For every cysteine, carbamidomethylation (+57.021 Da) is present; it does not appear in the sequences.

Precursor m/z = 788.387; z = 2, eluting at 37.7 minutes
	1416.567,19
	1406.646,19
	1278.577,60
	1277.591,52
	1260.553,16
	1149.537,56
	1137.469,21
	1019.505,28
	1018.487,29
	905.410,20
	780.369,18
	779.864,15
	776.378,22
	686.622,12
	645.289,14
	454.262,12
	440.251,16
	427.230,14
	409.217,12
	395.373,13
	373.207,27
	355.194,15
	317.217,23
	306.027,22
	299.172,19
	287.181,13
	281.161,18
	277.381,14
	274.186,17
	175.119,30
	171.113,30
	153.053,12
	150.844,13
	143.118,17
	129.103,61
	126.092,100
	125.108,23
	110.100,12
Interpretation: [+42.0106]-KQQMLENQMEVR [0.85]
Modifications: acetylation on the N-terminus
Elemental formula: C64H110N20O22S2
Calculated mass: 1574.7545 Da
Intensity explained: 41%
Cleavages seen: 8 of 11
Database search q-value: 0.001
Taxon: Homo sapiens
Observed mass: 1574.759 Da
Residues the ladder does not order: N7-E10
Assignments:
m/z 175.119: y1
m/z 274.186: y2
m/z 776.378: y6
m/z 905.410: y7
m/z 1018.487: y8
m/z 1149.537: y9
m/z 1277.591: y10
m/z 171.113: b1
m/z 299.172: b2
m/z 427.230: b3
m/z 1260.553: y10-NH3
m/z 281.161: b2-H2O
m/z 409.217: b3-H2O
m/z 143.118: a1
m/z 779.864: precursor-NH3²⁺
m/z 780.369: precursor-NH3²⁺ 13C

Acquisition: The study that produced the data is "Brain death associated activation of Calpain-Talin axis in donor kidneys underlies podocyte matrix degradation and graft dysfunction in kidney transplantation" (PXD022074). Sampled organism(s): Homo sapiens. The study asks whether proteolytic degradation of podocyte cytoskeletal proteins in kidneys donated after brain death relates to post-transplant graft dysfunction. Pooled donor kidney biopsies from suboptimal and good outcome groups were separated by SDS-PAGE, and gel lanes were cut into slices for protein topography and migration analysis (PROTOMAP). Each pool was run in two aliquot lanes. Conditions of this sample: run type: fraction series; material: kidney cortex biopsy, pooled; fraction: gel slice 04. The digest was prepared with trypsin. Analysis was carried out on Q Exactive HF.